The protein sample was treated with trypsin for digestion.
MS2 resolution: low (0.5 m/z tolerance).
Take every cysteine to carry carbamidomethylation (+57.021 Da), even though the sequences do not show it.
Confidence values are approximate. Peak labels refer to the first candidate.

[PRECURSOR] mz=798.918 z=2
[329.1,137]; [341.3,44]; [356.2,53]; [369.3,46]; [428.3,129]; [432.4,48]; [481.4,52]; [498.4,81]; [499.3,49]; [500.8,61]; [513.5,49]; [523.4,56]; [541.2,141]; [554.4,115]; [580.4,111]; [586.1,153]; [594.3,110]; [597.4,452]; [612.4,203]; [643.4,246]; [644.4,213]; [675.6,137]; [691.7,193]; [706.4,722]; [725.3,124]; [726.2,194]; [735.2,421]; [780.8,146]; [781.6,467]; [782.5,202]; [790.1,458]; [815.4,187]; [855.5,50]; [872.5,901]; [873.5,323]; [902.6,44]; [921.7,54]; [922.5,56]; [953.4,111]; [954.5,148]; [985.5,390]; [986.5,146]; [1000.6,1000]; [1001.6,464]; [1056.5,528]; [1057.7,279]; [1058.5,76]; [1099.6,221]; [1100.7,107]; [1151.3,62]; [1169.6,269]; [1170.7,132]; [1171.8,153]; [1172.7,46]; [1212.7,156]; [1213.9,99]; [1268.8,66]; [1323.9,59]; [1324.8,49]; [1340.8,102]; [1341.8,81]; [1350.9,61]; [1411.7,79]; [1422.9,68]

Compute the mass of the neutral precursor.
That works out to 1595.821 Da: (m/z − 1.00728) × 2.

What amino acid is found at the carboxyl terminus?
Residue: arginine (R).

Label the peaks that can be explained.
554.4 (y5+), 815.4 (y7+ +CT), 872.5 (y8+ +G), 985.5 (y9+ +I), 1056.5 (y10+ +A), 1169.6 (y11+ +I), 691.7 (y13++ +LV), 329.1 (b3+ +SQL), 428.3 (b4+ +V), 612.4 (b6+ +IA), 1422.9 (b14+), 855.5 (y8-NH3+), 523.4 (b5-H2O+), 594.3 (b6-H2O+), 513.5 (a5+), 790.1 (p-H2O++), 873.5 (y8+ isotope), 986.5 (y9+ isotope), 1057.7 (y10+ isotope), 1170.7 (y11+ isotope)

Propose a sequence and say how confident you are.
SQLVIAIGCTGGQHR
P(correct): 99%

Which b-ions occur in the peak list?
b3, b4, b6 and b14.

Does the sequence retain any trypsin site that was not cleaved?
None were missed.

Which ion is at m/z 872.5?
mz=872.5; ion=y8+; description=the last 8 residues (GCTGGQHR), charge 1+